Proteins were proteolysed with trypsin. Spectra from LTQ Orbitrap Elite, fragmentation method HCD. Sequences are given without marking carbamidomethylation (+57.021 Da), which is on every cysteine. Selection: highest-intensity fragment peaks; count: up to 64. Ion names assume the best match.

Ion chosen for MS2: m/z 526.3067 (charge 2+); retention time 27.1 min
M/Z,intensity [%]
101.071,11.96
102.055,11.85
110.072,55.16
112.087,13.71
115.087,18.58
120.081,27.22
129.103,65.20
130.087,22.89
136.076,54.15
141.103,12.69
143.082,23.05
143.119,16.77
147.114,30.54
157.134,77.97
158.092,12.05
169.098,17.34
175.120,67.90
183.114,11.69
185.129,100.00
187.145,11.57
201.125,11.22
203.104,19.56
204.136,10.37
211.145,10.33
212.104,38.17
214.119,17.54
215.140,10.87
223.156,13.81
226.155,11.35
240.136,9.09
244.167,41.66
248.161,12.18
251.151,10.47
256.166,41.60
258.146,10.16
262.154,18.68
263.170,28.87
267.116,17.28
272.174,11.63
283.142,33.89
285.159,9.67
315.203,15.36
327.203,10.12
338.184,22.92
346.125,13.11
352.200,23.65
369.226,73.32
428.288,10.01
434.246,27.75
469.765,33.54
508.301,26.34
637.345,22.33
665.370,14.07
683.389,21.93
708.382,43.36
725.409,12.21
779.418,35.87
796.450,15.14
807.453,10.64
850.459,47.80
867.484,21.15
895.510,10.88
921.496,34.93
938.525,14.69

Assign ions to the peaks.
y1	175.120
y2	272.174
y3	369.226
y6	725.409
y7	796.450
y8	867.484
y8++	434.246
y9	938.525
y9++	469.765
b2	185.129
b3	256.166
b4	327.203
b7	683.389
y1-NH3	158.092
y3-NH3	352.200
y4-NH3	508.301
y5-NH3	637.345
y6-NH3	708.382
y7-NH3	779.418
y8-NH3	850.459
y9-NH3	921.496
b7-H2O	665.370
a2	157.134
int AA-CO	115.087
int AA	143.082
int AAA	214.119
int AAAA	285.159
imm. E	102.055
imm. R-NH3	112.087

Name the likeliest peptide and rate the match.
LAAAAERPPR (0.99)

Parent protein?
Interferon regulatory factor 2-binding protein 2 (IRF2BP2, Q7Z5L9), residues 119 to 128.

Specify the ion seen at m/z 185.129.
Peak at m/z 185.129, assigned b2: the first 2 residues (LA), charge 1+.

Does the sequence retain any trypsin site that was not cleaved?
None present.

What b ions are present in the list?
b2, b3, b4 and b7.